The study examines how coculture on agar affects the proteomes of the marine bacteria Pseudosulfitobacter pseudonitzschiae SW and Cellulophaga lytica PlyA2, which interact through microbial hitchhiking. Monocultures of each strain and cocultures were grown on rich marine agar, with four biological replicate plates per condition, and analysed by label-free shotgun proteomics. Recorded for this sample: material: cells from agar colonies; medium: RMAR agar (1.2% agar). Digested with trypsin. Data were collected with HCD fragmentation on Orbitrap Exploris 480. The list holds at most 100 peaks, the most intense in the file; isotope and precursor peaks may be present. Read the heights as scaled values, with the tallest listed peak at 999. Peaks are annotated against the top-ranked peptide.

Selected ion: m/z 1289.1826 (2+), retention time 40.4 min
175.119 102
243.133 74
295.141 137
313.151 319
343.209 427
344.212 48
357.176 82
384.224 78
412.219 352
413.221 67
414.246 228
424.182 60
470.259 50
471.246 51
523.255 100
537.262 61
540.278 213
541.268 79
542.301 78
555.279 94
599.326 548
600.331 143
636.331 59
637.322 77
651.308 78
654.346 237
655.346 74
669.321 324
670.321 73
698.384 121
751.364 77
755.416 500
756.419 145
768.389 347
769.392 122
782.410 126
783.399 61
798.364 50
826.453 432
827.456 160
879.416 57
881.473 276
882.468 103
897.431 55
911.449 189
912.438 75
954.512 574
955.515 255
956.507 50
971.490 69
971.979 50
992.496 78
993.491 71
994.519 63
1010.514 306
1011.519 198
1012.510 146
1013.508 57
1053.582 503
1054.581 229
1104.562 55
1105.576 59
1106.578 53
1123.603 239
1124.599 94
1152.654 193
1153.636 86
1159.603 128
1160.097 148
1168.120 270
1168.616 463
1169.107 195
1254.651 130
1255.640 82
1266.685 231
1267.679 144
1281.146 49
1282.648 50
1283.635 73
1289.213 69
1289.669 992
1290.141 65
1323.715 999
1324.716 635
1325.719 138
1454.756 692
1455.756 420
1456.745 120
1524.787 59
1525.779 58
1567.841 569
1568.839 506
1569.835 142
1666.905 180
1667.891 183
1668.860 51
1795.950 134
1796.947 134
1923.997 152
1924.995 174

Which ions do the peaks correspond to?
175.119 is y1, 243.133 is b2, 295.141 is internal PSQ-H2O, 313.151 is internal PSQ, 343.209 is y3, 344.212 is y3 isotope, 357.176 is internal VQE, 412.219 is internal PSQV, 413.221 is internal PSQV isotope, 414.246 is y4, 470.259 is internal QEVL, 537.262 is b5-H2O, 540.278 is internal PSQVQ, 542.301 is y5, 555.279 is b5, 599.326 is y6, 600.331 is y6 isotope, 636.331 is b6-H2O, 637.322 is b6-NH3, 654.346 is b6, 655.346 is b6 isotope, 669.321 is internal PSQVQE, 670.321 is internal PSQVQE isotope, 755.416 is y8, 756.419 is y8 isotope, 782.410 is b7, 826.453 is y9, 827.456 is y9 isotope, 911.449 is b8, 954.512 is y10, 955.515 is y10 isotope, 992.496 is b9-H2O, 993.491 is b9-H2O isotope, 1010.514 is b9, 1011.519 is b9 isotope, 1053.582 is y11, 1054.581 is y11 isotope, 1123.603 is b10, 1124.599 is b10 isotope, 1152.654 is y12, 1159.603 is y23-NH3++, 1160.097 is y23-NH3++ isotope, 1168.120 is y23++, 1168.616 is y23++ isotope, 1169.107 is y23++ 2nd isotope, 1254.651 is b11, 1266.685 is y13, 1267.679 is y13 isotope, 1323.715 is y14, 1324.716 is y14 isotope, 1325.719 is y14 2nd isotope, 1454.756 is y15, 1455.756 is y15 isotope, 1524.787 is b14, 1525.779 is b14 isotope, 1567.841 is y16, 1568.839 is y16 isotope, 1569.835 is y16 2nd isotope, 1666.905 is y17, 1795.950 is y18, 1796.947 is y18 isotope, 1923.997 is y19, 1924.995 is y19 isotope

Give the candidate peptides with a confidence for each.
LEPSQVQEVLMGNVVQAGVGQAPAR, probability 99%

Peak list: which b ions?
b2, b5, b6, b7, b8, b9, b10, b11 and b14.

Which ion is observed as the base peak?
What appears at m/z 1323.715 is y14, namely the last 14 residues (GNVVQAGVGQAPAR), charge 1+.

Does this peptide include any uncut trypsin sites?
Zero missed sites.

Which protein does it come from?
acetyl-CoA C-acetyltransferase (Celly_2417, F0RHG8, Cellulophaga lytica), residues 43 to 67.